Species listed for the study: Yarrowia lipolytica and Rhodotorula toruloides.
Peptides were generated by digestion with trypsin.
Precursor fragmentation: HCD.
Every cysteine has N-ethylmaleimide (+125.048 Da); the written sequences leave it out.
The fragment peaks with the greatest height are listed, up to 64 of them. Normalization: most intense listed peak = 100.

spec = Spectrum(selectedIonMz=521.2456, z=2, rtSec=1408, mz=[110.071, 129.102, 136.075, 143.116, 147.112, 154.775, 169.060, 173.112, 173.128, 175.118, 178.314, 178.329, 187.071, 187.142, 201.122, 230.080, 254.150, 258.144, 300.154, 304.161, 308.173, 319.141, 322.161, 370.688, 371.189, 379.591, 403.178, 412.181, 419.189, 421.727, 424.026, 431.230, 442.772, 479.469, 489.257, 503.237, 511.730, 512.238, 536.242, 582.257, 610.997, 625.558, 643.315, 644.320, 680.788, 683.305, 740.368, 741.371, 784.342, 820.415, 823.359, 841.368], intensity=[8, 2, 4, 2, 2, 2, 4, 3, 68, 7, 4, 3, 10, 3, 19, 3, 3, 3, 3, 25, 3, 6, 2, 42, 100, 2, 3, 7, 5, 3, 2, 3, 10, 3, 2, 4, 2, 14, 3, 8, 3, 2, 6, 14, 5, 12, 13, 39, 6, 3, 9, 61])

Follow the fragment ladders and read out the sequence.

The precursor is at m/z 521.2456, its charge is 2+, and its neutral mass is 1040.477 Da.

Take water plus a proton (19.018) as the start and read the y series from the C-terminus:
y1 175.118: +156.100 = R
y2 304.161: +129.043 = E
y3 419.189: +115.028 = D
y4 582.257: +163.068 = Y
y5 683.305: +101.048 = T
y6 784.342: +101.037 = T
y7 841.368: +57.026 = G
MH+ minus the last y ion: 200.12 = perhaps L/I + S, or T + V (order unknown)

b series | from N-terminus | start H+ (1.007):
b2 201.122: +200.115 = perhaps L/I + S, or T + V (order unknown)
b3 258.144: +57.022 = G

The steps fix [200.115]GTTYDER, where a mass stands for residues that they leave open.

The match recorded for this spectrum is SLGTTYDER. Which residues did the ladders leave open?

200.115 = SL (calculated 200.116)
Whole peptide: calculated 1040.477 Da, measured 1040.477.

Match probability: 0.99
Peak annotations:
136.075  Y immonium
173.128  a2+
175.118  y1+
201.122  b2+
258.144  b3+
304.161  y2+
412.181  y7-H2O++
419.189  y3+
512.238  precursor-H2O++
582.257  y4+
683.305  y5+
784.342  y6+
823.359  y7-H2O+
841.368  y7+